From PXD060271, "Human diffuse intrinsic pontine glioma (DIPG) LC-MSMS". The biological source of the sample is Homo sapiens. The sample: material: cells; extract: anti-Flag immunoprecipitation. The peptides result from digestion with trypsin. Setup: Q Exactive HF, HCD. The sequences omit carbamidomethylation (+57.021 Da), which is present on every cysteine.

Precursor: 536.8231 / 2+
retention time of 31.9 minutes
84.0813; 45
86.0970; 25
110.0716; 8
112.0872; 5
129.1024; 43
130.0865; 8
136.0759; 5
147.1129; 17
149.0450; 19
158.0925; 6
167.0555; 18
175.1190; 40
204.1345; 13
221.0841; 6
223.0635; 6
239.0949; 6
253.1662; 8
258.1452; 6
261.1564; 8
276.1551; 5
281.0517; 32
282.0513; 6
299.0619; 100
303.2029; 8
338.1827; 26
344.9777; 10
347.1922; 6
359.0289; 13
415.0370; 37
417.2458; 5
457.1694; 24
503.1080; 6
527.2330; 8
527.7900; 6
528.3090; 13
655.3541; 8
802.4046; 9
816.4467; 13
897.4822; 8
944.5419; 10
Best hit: KKENLLAEK (very high, 99%)
Modified residues: none
Formula: C47H85N13O15
Calculated mass: 1071.6288 Da
Precursor mass error: +2.6 ppm
Share of listed intensity explained: 29%
Bonds covered: 5 of 8
Protein: Dolichyl-diphosphooligosaccharide--protein glycosyltransferase subunit TUSC3 (TUSC3, Q13454)
Residues: 44-52
Taxon: Homo sapiens
Observed mass: 1071.632 Da
Peak labels: 84.0813 immonium K-NH3; 129.1024 y1-H2O; 86.0970 immonium L/I; 147.1129 y1; 816.4467 y7; 528.3090 precursor-NH3²⁺; 944.5419 y8; 130.0865 y1-NH3; 258.1452 y2-H2O; 347.1922 y3; 276.1551 y2